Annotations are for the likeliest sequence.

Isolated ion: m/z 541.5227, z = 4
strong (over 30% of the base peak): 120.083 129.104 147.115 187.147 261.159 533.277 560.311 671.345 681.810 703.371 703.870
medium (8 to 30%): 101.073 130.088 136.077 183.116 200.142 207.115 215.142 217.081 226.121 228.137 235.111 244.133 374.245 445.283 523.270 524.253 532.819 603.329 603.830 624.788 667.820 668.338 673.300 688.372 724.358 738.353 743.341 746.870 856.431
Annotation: 147.115 is y1, 261.159 is y2, 374.245 is y3, 445.283 is y4, 560.311 is y5, 688.372 is y6, 235.111 is b2, 624.788 is b10²⁺, 681.810 is b11²⁺, 738.353 is b12²⁺, 129.104 is y1-H2O, 130.088 is y1-NH3, 244.133 is y2-NH3, 671.345 is y6-NH3, 673.300 is b11-NH3²⁺, 207.115 is a2, 200.142 is internal NL-CO, 228.137 is internal NL, 101.073 is imm(Q), 120.083 is imm(F)
Leading candidate: FSEEKVEHFN[Deamidated]NLQDALNK
ID confidence: 0.75
Alternatives: FSEEKVEHFNN[Deamidated]LQDALNK (confidence 0.10)
Same sequence; the site is what is uncertain.

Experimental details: Conditions of this sample: material: bacterial cells; medium: meat simulation medium; time: exponential growth phase. Proteolytic enzyme: trypsin. Fragment spectra were generated by HCD and measured on Q Exactive HF-X.